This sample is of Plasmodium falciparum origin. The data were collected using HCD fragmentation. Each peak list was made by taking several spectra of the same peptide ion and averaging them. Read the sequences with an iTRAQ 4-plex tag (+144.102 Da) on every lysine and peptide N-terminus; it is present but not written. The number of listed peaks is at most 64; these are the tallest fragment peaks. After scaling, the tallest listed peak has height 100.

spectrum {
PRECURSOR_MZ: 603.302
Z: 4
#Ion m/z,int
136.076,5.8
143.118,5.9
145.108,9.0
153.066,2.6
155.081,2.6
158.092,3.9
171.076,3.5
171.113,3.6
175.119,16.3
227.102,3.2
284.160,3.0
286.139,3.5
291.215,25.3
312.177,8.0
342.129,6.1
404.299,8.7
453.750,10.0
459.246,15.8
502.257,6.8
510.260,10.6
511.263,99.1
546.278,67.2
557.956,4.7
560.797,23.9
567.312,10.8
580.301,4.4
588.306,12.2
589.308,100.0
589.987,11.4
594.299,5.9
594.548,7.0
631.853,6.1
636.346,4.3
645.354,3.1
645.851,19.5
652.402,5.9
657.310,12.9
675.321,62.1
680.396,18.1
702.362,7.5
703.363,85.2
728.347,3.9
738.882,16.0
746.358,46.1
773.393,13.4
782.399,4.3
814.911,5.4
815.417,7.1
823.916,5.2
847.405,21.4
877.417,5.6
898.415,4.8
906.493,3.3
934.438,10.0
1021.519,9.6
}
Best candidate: HRELPEDVGLDASTAESFHR, probability 99%
PTMs: only the fixed ones
Theoretical neutral mass: 2409.1795 Da
Share of listed intensity explained: 83%
Order not shown by the fragments: H1-E3, P5-E6
Labelled peaks:
* 143.118 = internal-GL-CO
* 145.108 = whole tag
* 158.092 = y1-NH3
* 171.113 = internal-GL
* 175.119 = y1
* 227.102 = internal-PE
* 284.160 = b3²⁺
* 286.139 = internal-GLD
* 312.177 = y2
* 342.129 = internal-PED
* 453.750 = b6²⁺
* 459.246 = y3
* 511.263 = b7²⁺
* 546.278 = y4
* 560.797 = b8²⁺
* 567.312 = b3
* 580.301 = b9-H2O²⁺
* 589.308 = b9²⁺
* 645.851 = b10²⁺
* 652.402 = a4
* 657.310 = y5-H2O
* 675.321 = y5
* 680.396 = b4
* 703.363 = b11²⁺
* 728.347 = y6-H2O
* 738.882 = b12²⁺
* 746.358 = y6
* 773.393 = b13-H2O²⁺
* 782.399 = b13²⁺
* 823.916 = b14-H2O²⁺
* 847.405 = y7
* 906.493 = b6
* 934.438 = y8
* 1021.519 = b7